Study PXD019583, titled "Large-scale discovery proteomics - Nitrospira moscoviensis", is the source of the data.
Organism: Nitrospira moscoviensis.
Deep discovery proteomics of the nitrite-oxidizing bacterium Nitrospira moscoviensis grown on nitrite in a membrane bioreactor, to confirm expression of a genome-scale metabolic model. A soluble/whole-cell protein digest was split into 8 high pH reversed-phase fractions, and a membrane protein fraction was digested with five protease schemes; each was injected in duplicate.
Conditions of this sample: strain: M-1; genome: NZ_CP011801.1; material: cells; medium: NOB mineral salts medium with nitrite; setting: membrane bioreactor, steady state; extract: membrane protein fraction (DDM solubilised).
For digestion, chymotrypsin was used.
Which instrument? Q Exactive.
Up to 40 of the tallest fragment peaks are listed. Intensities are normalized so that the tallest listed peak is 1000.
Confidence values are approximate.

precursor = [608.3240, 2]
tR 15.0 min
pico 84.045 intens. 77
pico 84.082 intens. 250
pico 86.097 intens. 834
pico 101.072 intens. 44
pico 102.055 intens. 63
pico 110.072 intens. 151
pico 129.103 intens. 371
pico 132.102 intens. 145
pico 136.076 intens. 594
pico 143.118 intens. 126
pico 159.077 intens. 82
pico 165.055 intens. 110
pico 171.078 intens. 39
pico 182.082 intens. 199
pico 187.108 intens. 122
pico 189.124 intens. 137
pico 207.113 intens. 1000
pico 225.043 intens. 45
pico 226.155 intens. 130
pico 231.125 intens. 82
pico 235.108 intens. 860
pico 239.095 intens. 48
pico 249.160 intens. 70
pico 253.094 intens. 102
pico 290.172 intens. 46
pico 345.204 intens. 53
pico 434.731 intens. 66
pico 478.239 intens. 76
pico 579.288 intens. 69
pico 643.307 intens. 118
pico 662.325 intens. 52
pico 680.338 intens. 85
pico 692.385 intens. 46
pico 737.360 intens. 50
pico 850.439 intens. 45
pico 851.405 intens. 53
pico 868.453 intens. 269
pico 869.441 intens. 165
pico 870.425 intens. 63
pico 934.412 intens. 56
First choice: AYLPKHDTTGL [secure, 99%]
PTMs: none | Theoretical neutral mass: 1214.6295 Da | Species: Nitrospira moscoviensis | Precursor neutral mass: 1214.633 Da | Specificity: one end was not made by the enzyme
Peak annotations: 207.113 is a2; 235.108 is b2; 86.097 is immonium L/I; 136.076 is immonium Y; 868.453 is y8; 84.082 is immonium K-NH3; 110.072 is immonium H; 132.102 is y1; 189.124 is y2; 226.155 is int(PK); 643.307 is y6; 253.094 is int(HD); 680.338 is int(PKHDTT); 159.077 is int(TG); 478.239 is int(PKHD); 579.288 is int(PKHDT); 434.731 is y8 2+; 290.172 is y3; 692.385 is b6-H2O; 850.439 is y8-H2O